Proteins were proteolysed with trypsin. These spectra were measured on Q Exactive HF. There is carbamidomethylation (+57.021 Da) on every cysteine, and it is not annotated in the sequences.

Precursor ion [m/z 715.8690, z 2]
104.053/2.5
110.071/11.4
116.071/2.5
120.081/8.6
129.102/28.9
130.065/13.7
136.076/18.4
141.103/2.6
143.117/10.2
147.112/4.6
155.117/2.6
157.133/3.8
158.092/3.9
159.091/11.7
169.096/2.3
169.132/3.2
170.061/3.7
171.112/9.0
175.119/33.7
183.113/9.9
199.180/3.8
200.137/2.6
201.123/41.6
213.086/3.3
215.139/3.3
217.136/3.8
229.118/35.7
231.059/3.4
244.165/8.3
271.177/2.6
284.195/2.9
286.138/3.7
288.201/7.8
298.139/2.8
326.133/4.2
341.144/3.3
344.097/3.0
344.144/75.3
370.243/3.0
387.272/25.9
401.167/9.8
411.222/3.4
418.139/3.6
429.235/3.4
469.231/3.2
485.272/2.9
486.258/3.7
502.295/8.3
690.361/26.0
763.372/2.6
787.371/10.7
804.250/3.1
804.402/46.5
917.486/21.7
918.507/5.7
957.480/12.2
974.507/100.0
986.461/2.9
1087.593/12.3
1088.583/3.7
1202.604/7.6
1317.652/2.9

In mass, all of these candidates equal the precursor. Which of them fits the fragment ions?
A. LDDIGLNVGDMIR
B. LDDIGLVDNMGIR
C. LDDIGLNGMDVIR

It is C, LDDIGLNGMDVIR. Number of matched b and y ions: 11 for A, 10 for B and 13 for C.

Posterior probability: 99%
Fragment matches: 974.507 [y9]; 344.144 [b3]; 804.402 [y7]; 201.123 [a2]; 229.118 [b2]; 175.119 [y1]; 690.361 [y6]; 387.272 [y3]; 917.486 [y8]; 1087.593 [y10]; 957.480 [y9-NH3]; 787.371 [y7-NH3]; 143.117 [internal IG-CO]; 401.167 [internal DDIG]; 171.112 [internal IG]; 502.295 [y4]; 288.201 [y2]; 1202.604 [y11]; 326.133 [b3-H2O]; 158.092 [y1-NH3]; 286.138 [internal DIG]; 418.139 [internal NGMD]; 231.059 [internal DD]; 370.243 [y3-NH3]; 1317.652 [y12]; 284.195 [internal IGL]; 485.272 [y4-NH3]; 271.177 [y2-NH3]; 104.053 [M immonium]